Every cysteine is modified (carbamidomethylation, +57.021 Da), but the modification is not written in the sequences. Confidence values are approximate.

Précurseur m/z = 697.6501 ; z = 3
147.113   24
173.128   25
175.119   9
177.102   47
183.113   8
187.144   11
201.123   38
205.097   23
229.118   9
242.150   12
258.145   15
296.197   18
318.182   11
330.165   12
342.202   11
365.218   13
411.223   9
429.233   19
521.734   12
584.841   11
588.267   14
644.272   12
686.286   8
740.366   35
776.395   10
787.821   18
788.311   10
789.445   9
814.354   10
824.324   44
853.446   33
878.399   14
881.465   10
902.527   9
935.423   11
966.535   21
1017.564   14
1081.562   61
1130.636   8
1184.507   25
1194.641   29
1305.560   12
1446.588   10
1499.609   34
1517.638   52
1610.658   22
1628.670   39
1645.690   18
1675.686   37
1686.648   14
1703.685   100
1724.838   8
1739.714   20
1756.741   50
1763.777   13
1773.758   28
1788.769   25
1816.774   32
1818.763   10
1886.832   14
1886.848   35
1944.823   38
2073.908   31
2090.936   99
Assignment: GFLQQPDFVNMMQEIQK + a calcium ion in place of two protons (+37.947 Da) (site open)
Certainty: 90%
Measured neutral mass: 2089.928 Da
Fragment ions:
147.11,y1
177.10,a2
205.10,b2
242.15,int(LQ)
258.15,y2-NH3
318.18,b3
776.40,y6
814.35,y13-H2O++
824.32,b7
935.42,y15-NH3++
1184.51,b10
1446.59,b12
1517.64,y12
1628.67,y13-NH3
1645.69,y13
1675.69,a14
1686.65,b14-NH3
1703.69,b14
1756.74,y14-NH3
1773.76,y14
1788.77,a15
1816.77,b15
1886.85,y15
1944.82,b16
2090.94,parent

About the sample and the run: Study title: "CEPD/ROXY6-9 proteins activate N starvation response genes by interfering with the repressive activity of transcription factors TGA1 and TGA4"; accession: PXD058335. The sample originates from Arabidopsis thaliana. The sample: strain: Col-0; material: root; treatment: biotin 150 µM, 1 h; extract: streptavidin pull-down of biotinylated proteins. Enzyme: trypsin. The mass spectrometer was Q Exactive HF. Where isotope peaks gave a fragment's charge, it was converted to its singly charged m/z.